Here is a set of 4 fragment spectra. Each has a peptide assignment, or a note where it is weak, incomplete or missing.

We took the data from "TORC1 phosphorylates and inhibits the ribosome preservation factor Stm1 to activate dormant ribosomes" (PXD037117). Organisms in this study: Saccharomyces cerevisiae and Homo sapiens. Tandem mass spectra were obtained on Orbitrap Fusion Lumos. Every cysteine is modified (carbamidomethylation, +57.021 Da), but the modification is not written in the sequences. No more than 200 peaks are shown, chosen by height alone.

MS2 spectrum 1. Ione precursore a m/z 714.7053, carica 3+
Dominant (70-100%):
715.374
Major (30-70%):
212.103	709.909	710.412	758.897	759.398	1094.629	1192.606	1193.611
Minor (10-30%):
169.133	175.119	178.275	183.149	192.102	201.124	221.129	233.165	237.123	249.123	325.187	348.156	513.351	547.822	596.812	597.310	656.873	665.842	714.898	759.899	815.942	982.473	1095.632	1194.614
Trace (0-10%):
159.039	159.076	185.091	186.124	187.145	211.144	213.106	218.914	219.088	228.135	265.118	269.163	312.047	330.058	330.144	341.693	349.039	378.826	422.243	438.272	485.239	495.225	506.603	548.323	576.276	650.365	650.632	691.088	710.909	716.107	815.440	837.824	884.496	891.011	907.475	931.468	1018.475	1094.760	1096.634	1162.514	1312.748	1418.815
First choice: unknown

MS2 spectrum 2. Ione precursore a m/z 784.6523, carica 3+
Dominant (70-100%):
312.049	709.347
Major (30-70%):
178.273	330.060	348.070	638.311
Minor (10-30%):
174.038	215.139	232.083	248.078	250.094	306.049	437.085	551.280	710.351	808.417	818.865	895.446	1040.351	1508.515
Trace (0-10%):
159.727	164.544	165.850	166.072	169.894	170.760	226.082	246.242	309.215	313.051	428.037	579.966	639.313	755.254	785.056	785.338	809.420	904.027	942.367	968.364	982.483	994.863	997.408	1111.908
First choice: no peptide assigned

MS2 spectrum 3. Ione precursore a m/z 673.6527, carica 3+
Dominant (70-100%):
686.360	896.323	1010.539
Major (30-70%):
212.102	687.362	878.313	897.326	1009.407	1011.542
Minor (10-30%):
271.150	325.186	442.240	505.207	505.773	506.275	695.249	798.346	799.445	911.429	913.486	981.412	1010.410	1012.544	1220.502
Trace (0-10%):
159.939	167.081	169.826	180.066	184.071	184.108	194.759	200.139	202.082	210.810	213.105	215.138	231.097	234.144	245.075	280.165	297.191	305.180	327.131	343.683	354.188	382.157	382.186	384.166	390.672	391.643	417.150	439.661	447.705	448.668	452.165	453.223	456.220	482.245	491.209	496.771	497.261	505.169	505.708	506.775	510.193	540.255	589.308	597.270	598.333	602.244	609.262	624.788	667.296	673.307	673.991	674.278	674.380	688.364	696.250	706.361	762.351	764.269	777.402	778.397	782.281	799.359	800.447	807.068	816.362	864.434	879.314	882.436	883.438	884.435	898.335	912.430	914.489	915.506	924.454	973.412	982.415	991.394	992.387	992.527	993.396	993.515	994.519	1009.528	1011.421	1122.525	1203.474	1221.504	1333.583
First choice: RNT(ph)QDSNLPNIPFHASK, 99%
Modifications: phosphorylation on T3; Formula: C83H132N27O30P; Monoisotopic mass: 2017.9371 Da; Intensity explained: 88%
What each peak is:
int(SN-H2O) 184.071
int(PN-CO) 184.108
int(SN) 202.082
int(PN) 212.102
int(PN) M+1 213.105
y2 234.144
b2 271.150
y3 305.180
int(NLP) 325.186
y6++ 343.683
b3-H3PO4 354.188
int(PFH) 382.186
b6++ 391.643
b7-H2O++ 439.661
y4 442.240
b7++ 448.668
b3 452.165
int(PFHA) 453.223
b8-H3PO4++ 456.220
b4-H3PO4 482.245
y9-H2O++ 496.771
y9-NH3++ 497.261
b8++ 505.207
b8++ M+1 505.708
y9++ 505.773
y9++ M+1 506.275
y9++ M+2 506.775
int(PFHAS) 540.255
y5 589.308
b5-H3PO4 597.270
b10-NH3++ 602.244
b11++ 667.296
y6 686.360
y6 M+1 687.362
y6 M+2 688.364
b5 695.249
b5 M+1 696.250
int(PNIPFH) 706.361
b6-H2O 764.269
b6 782.281
b7-H3PO4 798.346
b7-H3PO4 M+1 799.359
y7 799.445
y7 M+1 800.447
b7-H2O 878.313
b7-H2O M+1 879.314
b7 896.323
b7 M+1 897.326
b7 M+2 898.335
b8-H3PO4 911.429
b8-H3PO4 M+1 912.430
y8 913.486
y8 M+1 914.489
y8 M+2 915.506
a8 981.412
a8 M+1 982.415
b8-H2O 991.394
b8-NH3 992.387
y9-H2O 992.527
b8-NH3 M+1 993.396
y9-NH3 993.515
y9-NH3 M+1 994.519
b8 1009.407
b8 M+1 1010.410
y9 1010.539
b8 M+2 1011.421
y9 M+1 1011.542
y9 M+2 1012.544
b10-H3PO4 1122.525
b10-NH3 1203.474
b10 1220.502
b10 M+1 1221.504
b11 1333.583

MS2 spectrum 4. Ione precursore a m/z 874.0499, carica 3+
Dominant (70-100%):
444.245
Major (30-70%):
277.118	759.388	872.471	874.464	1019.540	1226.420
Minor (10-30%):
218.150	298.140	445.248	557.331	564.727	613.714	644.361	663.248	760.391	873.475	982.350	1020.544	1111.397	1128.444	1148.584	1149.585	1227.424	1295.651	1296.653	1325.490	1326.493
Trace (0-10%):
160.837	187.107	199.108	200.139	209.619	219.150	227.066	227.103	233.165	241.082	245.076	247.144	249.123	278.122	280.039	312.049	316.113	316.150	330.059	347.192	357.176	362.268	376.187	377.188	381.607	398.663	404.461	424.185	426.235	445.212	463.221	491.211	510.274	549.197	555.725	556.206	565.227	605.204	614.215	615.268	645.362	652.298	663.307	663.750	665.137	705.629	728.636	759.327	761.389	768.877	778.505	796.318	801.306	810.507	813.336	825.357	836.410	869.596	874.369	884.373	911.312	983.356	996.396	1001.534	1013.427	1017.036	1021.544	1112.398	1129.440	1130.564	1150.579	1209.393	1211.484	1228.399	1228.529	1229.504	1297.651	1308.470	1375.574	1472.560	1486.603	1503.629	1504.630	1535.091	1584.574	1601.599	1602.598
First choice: (ac)-SENKNS(ph)EAEDVFEFLDSLPEAK, 75%; or (ac)-S(ph)ENKNSEAEDVFEFLDSLPEAK, 25%
What each peak is (best match):
int(PE-CO) 199.108
y2-H2O 200.139
y2 218.150
int(VF-CO) 219.150
int(ED-H2O) 227.066
int(PE) 227.103
b2-H2O 241.082
int(ED) 245.076
int(VF) 247.144
int(FE-CO) 249.123
int(FE) 277.118
int(FE) M+1 278.122
int(PEA) 298.140
int(AED) 316.113
int(LDS) 316.150
y3 347.192
int(VFE) 376.187
int(VFE) M+1 377.188
int(FEF) 424.185
y4-H2O 426.235
y4 444.245
y4 M+1 445.248
int(FLDS) 463.221
int(EDVF) 491.211
y9++ 510.274
b9++ 556.206
y5 557.331
b10-H3PO4++ 564.727
b10-H3PO4++ M+1 565.227
b10-NH3++ 605.204
b10++ 613.714
b10++ M+1 614.215
b5 615.268
y6 644.361
y6 M+1 645.362
b11++ 663.248
b11++ M+1 663.750
y7 759.388
y7 M+1 760.391
y7 M+2 761.389
b13++ 801.306
b7-H3PO4 813.336
b8-H3PO4 884.373
b7 911.312
b8 982.350
b8 M+1 983.356
y9-H2O 1001.534
y9 1019.540
y9 M+1 1020.544
y9 M+2 1021.544
b9 1111.397
b9 M+1 1112.398
b10-H3PO4 1128.444
b10-H3PO4 M+1 1129.440
y10-H2O 1130.564
y10 1148.584
y10 M+1 1149.585
y10 M+2 1150.579
b10-NH3 1209.393
b10 1226.420
b10 M+1 1227.424
y11 1295.651
y11 M+1 1296.653
y11 M+2 1297.651
b11-NH3 1308.470
b11 1325.490
b11 M+1 1326.493
b12 1472.560
b13-H3PO4 1503.629
b13-H3PO4 M+1 1504.630
b13-NH3 1584.574
b13 1601.599
b13 M+1 1602.598